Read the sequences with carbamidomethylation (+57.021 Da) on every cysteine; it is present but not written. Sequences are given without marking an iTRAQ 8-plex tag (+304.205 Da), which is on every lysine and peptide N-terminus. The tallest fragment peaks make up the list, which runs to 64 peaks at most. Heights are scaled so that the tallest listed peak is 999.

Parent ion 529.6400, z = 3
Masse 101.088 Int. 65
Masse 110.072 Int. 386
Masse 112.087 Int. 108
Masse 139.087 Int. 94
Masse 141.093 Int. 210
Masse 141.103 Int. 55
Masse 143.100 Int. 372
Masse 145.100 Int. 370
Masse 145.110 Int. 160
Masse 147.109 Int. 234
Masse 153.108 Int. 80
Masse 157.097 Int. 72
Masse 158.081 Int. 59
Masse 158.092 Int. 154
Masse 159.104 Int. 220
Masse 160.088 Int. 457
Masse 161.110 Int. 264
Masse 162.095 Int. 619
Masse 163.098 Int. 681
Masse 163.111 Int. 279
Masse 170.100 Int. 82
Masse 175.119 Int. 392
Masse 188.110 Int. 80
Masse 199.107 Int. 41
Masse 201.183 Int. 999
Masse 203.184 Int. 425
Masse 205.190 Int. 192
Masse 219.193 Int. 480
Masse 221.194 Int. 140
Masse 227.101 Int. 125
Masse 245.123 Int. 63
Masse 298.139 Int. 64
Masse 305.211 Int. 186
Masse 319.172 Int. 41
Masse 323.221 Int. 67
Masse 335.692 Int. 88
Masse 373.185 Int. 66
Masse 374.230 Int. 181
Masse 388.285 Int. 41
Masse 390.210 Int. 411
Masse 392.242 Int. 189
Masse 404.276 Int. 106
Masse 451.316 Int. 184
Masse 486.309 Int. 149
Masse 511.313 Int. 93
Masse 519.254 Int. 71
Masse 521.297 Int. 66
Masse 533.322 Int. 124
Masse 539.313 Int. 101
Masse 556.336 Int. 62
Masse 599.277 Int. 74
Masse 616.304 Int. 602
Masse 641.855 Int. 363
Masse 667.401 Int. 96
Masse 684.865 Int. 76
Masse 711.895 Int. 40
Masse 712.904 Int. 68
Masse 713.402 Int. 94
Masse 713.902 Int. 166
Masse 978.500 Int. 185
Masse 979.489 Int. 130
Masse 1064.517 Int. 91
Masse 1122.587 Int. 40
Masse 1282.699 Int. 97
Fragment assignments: 616.304 (y6+) | 160.088 (y3++) | 390.210 (y4+) | 175.119 (y1+) | 392.242 (b1+) | 305.211 (intact tag) | 158.092 (y1-NH3+) | 486.309 (b3++) | 112.087 (imm R-NH3) | 539.313 (b2+) | 511.313 (a2+) | 599.277 (y6-NH3+) | 519.254 (y5+) | 521.297 (b2-H2O+) | 373.185 (y4-NH3+) | 298.139 (internal PEA) | 245.123 (y2-NH3+) | 319.172 (y3+)
Peptide call: SFKPEAGSR [very strong, 99%]
Theoretical neutral mass: 1585.9038 Da | Precursor error: -3.5 ppm | Share of listed intensity explained: 27% | Cleavages seen: 7 of 8 | From protein: Collagen alpha-1(XIV) chain (COL14A1, Q05707) | Residues: 248-256 | Organism: Homo sapiens | Precursor neutral mass: 1585.898 Da | Residues the ladder does not order: G7-S8

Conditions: Species: Homo sapiens. Conditions of this sample: material: uterosacral ligament connective tissue. Proteolysis: trypsin. Tandem mass spectra were obtained on Q Exactive.